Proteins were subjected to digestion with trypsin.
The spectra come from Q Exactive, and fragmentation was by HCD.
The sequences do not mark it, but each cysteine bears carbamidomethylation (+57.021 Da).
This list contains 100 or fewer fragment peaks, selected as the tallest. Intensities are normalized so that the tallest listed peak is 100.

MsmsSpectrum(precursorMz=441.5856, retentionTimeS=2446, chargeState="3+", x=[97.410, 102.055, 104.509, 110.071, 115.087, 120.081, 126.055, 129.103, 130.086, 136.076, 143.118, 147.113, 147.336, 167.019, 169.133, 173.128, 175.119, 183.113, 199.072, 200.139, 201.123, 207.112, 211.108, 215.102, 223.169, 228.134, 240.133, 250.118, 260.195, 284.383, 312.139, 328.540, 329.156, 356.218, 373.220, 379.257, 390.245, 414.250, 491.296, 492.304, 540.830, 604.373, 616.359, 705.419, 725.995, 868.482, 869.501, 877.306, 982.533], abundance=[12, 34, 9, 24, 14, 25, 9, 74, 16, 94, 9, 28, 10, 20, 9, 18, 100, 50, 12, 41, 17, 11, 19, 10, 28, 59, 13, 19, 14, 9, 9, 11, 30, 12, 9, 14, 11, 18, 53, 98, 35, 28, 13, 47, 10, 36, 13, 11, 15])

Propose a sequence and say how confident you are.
{"LNLNYTITSKR": "99%"}

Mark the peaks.
| m/z | ion |
|---|---|
| 136.076 | immonium Y |
| 175.119 | y1 |
| 200.139 | a2 |
| 211.108 | b2-17 |
| 228.134 | b2 |
| 373.220 | y3-17 |
| 390.245 | y3 |
| 491.296 | y4 |
| 604.373 | y5 |
| 705.419 | y6 |
| 868.482 | y7 |
| 982.533 | y8 |